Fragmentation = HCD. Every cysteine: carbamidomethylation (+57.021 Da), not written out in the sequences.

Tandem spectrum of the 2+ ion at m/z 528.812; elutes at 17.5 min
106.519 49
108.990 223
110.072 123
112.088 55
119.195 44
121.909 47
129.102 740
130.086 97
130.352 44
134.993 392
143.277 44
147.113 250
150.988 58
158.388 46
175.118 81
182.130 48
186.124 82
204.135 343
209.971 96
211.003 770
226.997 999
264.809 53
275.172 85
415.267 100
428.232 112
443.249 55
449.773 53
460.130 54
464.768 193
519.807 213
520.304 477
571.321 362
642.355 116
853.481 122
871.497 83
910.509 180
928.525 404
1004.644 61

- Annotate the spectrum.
  * 147.113 = y1
* 204.135 = y2
* 275.172 = y3
* 571.321 = y6
* 642.355 = y7
* 871.497 = y9
* 928.525 = y10
* 464.768 = y10++
* 186.124 = b2
* 415.267 = b4
* 853.481 = b9
* 910.509 = b10
* 129.102 = y1-H2O
* 130.086 = y1-NH3
* 519.807 = prec-H2O++
* 520.304 = prec-NH3++

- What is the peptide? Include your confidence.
  KGTKAPQAAGK
Assignment confidence: high

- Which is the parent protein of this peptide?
  Obg-like ATPase 1 (OLA1, Q9NTK5), residues 323 to 333.

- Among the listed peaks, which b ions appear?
  b2, b4, b9 and b10.